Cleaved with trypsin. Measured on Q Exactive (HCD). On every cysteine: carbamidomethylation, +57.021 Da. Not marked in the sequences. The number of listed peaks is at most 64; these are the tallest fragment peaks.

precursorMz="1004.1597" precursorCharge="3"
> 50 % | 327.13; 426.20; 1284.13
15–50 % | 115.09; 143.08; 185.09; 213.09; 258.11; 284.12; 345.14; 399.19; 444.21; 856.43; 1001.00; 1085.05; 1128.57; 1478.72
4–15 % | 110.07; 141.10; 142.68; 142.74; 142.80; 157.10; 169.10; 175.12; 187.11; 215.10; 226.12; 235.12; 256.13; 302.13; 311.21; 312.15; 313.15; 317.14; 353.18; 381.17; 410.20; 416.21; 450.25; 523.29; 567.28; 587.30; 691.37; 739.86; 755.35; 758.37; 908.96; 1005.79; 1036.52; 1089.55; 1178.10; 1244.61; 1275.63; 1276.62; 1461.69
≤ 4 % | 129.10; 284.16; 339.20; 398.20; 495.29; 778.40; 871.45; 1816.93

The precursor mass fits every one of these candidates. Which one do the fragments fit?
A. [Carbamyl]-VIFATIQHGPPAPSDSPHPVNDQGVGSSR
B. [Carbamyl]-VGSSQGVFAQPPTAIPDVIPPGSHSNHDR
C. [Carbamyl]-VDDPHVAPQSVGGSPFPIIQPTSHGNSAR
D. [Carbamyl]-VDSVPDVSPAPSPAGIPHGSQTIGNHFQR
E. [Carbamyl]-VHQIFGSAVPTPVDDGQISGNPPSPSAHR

D - [Carbamyl]-VDSVPDVSPAPSPAGIPHGSQTIGNHFQR. For the b and y ions, the match counts are 2 for A, 3 for B, 3 for C, 21 for D and 2 for E.

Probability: 0.85
Interpreted peaks:
1284.13,y25(2+)
327.13,b3-H2O
426.20,b4-H2O
143.08,b1
1085.05,y21(2+)
213.09,internal PD
1478.72,y13
115.09,a1
345.14,b3
1128.57,y22(2+)
258.11,b2
444.21,b4
284.12,internal DSV-H2O
1001.00,y19(2+)
185.09,internal SP
399.19,internal DSVP
312.15,internal VPD
169.10,internal PA
739.86,y13(2+)
1244.61,y11
110.07,immonium H
226.12,internal PAG
141.10,internal PA-CO
758.37,y6
175.12,y1
317.14,a3
908.96,y17(2+)
215.10,internal DV
1178.10,y23(2+)
567.28,internal PDVSPA
410.20,internal PSPAG
353.18,internal SPAP
235.12,internal PH
157.10,internal SP-CO
256.13,internal SPA
302.13,internal DSV
523.29,internal PSPAGI
1275.63,y25-NH3(2+)
187.11,internal SV
313.15,internal SPAG
755.35,b7
1461.69,y13-NH3
1036.52,y20(2+)
416.21,a4
587.30,y4
450.25,y3
339.20,internal PAGI
871.45,y7
284.16,internal SVP
1816.93,y17